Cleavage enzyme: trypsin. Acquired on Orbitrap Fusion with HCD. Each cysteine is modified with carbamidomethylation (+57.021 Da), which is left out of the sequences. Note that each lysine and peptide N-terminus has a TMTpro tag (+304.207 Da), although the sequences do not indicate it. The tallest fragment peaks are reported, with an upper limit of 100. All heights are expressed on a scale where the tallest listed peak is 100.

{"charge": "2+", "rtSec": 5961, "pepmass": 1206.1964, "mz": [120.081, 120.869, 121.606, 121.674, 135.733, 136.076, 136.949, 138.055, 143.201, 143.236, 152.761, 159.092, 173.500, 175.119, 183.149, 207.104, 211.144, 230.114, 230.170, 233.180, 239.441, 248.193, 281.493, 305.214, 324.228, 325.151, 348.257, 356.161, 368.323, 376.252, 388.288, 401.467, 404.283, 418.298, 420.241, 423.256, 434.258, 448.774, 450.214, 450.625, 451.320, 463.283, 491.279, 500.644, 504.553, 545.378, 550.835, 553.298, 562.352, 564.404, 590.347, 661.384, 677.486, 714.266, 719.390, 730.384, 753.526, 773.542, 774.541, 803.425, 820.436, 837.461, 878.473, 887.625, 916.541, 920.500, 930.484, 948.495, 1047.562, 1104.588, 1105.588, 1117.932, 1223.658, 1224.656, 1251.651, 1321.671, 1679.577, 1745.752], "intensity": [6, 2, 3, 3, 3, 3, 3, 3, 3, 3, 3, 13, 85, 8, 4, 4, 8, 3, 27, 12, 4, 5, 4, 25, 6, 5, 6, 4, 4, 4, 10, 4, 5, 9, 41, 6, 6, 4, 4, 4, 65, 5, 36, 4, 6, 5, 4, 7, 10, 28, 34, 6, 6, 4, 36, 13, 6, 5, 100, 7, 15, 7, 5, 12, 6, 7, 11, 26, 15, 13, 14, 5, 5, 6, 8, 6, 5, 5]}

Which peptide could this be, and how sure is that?
DAVETQVGFSWLPLLK [very high]

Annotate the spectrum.
120.081	immonium F
159.092	immonium W
183.149	internal LP-CO
211.144	internal LP
230.114	internal TQ
305.214	cleaved tag
324.228	internal LPL
420.241	b(1)
451.320	y(1)
463.283	a(2)
491.279	b(2)
562.352	a(3)
564.404	y(2)
590.347	b(3)
677.486	y(3)
719.390	b(4)
774.541	y(4)
820.436	b(5)
887.625	y(5)
920.500	a(6)
930.484	b(6)-H2O
948.495	b(6)
1047.562	b(7)
1104.588	b(8)
1105.588	b(8) M+1
1223.658	a(9)
1224.656	a(9) M+1
1251.651	b(9)
1321.671	b(10)-NH3

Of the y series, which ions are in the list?
y1, y2, y3, y4 and y5.